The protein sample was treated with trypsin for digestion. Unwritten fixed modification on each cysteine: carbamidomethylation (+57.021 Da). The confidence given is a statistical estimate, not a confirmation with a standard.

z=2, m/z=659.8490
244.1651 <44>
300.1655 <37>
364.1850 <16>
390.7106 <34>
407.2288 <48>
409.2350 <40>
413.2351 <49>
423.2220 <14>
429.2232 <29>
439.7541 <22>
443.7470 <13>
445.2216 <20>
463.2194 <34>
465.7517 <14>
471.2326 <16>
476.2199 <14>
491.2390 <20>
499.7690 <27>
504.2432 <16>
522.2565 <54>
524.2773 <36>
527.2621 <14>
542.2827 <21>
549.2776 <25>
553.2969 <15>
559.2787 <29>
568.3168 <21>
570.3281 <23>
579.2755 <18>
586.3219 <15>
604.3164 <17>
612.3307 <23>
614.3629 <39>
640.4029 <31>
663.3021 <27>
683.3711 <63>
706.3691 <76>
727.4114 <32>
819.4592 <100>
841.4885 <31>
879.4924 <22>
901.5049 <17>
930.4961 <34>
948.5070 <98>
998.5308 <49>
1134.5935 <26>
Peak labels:
- y2, 244.1651
- y3, 407.2288
- int K[+56.0262]DY, 463.2194
- y7-H2O^2+, 465.7517
- y4-H2O, 504.2432
- y4, 522.2565
- int ELK[+56.0262]D, 542.2827
- y8-NH3^2+, 559.2787
- y5, 706.3691
- y6, 819.4592
- y7-H2O, 930.4961
- y7, 948.5070
- y8, 1134.5935
Best hit: ALWELK[+56.0262]DYPK [highly likely, 90%]
Theoretical neutral mass: 1317.6969 Da; Cleavages seen: 7 of 9; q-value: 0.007; Order not shown by the fragments: A1-L2, P9-K10